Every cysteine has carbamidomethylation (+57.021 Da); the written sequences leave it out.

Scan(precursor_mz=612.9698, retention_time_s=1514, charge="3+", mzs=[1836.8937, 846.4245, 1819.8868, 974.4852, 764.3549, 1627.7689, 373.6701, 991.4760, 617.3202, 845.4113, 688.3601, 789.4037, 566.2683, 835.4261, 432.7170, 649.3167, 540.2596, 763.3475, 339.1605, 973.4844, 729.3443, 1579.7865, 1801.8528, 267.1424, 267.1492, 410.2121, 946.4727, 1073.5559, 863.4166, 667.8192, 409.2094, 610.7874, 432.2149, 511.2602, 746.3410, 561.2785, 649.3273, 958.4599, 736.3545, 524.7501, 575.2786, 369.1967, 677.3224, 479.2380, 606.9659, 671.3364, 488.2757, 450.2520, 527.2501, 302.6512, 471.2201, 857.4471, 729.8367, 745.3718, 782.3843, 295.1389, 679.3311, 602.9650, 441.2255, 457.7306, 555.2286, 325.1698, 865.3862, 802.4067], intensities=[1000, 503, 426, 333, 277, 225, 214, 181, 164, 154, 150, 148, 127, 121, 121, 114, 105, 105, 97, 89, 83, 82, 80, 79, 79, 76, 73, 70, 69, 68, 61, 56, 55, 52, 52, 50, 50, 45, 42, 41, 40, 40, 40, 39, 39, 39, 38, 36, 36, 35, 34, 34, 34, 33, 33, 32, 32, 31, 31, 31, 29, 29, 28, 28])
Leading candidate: no peptide assigned
Neutral mass: 1835.888 Da

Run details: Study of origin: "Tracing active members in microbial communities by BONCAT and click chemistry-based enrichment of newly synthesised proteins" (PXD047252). The study covers Saccharomyces cerevisiae and Escherichia coli str. K-12 substr. W3110. Ball-mill lysis, acetone or methanol/chloroform protein extraction, click-chemistry biotin tagging, enrichment on amino acid-blocked streptavidin beads with DTT elution, FASP tryptic digestion; nanoLC timsTOF Pro in PASEF mode. Experimental condition: extract: newly synthesised protein eluate (amino acid-blocked streptavidin beads). Protease: trypsin. MS used: Bruker Daltonics timsTOF series.